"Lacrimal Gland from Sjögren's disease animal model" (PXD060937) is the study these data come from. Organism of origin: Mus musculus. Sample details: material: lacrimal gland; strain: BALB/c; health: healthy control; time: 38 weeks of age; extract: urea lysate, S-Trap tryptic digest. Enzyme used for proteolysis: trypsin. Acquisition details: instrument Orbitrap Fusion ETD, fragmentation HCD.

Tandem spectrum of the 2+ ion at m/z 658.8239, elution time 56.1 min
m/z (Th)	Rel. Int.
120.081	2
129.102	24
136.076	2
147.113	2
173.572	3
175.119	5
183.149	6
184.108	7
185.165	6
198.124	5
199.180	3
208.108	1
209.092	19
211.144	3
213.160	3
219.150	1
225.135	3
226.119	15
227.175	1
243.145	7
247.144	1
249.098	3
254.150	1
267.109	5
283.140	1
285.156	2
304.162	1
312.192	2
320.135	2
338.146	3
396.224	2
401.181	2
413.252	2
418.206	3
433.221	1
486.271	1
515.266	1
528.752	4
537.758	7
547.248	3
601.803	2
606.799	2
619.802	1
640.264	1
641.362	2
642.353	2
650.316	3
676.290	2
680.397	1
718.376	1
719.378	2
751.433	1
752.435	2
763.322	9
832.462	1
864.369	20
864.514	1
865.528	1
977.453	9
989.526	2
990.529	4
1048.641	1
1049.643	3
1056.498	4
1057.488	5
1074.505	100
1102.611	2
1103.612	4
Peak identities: 175.119 [y1], 183.149 [int(PL-CO)], 211.144 [int(PL)], 225.135 [b2-H2O], 226.119 [b2-NH3], 243.145 [b2], 304.162 [y2], 312.192 [int(PLT)], 401.181 [y3-NH3], 418.206 [y3], 528.752 [y9-H2O 2+], 537.758 [y9 2+], 547.248 [y4], 601.803 [y10 2+], 641.362 [b6], 650.316 [precursor-NH3 2+], 676.290 [y5], 763.322 [y6], 864.369 [y7], 977.453 [y8], 1056.498 [y9-H2O], 1057.488 [y9-NH3], 1074.505 [y9]
ID: NKPLTSEENER
P(correct): 99%
Mods: none | Formula: C53H89N17O22 | Theoretical neutral mass: 1315.6368 Da | Mass error: -2.7 ppm | Cleavages seen: 10 of 10 | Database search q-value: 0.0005 | From protein: Predicted gene 5938 (Gm5938, A2AEN9) | Residues: 127-137 | Species: Mus musculus | Cleavage: one end was not made by the enzyme | Order not shown by the fragments: none